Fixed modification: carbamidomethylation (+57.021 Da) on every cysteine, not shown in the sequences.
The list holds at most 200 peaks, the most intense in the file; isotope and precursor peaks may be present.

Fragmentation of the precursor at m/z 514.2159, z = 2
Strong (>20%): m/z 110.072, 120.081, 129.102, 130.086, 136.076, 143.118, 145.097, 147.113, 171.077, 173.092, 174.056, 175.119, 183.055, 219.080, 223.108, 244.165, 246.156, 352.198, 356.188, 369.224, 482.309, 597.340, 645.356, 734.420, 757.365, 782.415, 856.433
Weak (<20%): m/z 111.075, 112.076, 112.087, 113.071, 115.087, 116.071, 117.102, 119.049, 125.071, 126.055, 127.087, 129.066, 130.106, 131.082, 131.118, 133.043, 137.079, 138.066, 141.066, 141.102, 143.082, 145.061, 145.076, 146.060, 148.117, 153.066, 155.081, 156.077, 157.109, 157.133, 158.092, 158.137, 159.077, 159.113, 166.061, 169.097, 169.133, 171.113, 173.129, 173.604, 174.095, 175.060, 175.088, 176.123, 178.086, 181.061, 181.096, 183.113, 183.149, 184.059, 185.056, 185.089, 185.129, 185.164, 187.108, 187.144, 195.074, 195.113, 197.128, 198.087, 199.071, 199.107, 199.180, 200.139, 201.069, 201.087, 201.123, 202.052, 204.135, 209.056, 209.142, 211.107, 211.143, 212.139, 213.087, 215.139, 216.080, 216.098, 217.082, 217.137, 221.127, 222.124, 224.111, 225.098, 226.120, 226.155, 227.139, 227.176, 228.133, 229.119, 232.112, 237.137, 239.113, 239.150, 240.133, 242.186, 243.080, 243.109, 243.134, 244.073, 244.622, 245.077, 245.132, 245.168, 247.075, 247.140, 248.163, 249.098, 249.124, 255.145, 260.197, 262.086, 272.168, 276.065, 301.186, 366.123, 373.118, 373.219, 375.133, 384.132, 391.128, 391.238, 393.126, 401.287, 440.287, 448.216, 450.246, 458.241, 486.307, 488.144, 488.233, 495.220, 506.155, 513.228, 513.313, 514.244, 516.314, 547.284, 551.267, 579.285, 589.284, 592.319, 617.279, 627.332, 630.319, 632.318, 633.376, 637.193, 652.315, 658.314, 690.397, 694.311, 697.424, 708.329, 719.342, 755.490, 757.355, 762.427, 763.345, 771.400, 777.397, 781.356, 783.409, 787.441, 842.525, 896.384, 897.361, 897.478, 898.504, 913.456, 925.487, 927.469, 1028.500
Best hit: MDETCMLK 90%
PTMs: only the fixed ones; Calculated monoisotopic mass: 1026.4184 Da; Matched intensity: 14%; Backbone bonds with an ion: 7 of 7; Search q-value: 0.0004; Order not shown by the fragments: none
Annotation:
ion	m/z
y1	147.113
y2	260.197
y3	391.238
y4	551.267
y5	652.315
y6	781.356
y7	896.384
b2	247.075
b5	637.193
y1-18	129.102
y1-17	130.086
y2-18	242.186
y6-18	763.345
a2	219.080
immonium C(cam)	133.043
y1-18 isotope	130.106
y1 isotope	148.117

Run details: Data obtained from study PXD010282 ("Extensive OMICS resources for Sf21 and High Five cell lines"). Organisms in this study: Spodoptera frugiperda and Trichoplusia ni. Conditions of this sample: strain: Sf21; material: cells; extract: tryptic peptides, high pH reversed-phase prefractionated; method: MaxQuant Andromeda peak list, HCD FTMS. Enzymatic digestion was performed using trypsin. The software merged each recognised isotope cluster into one peak at charge 1.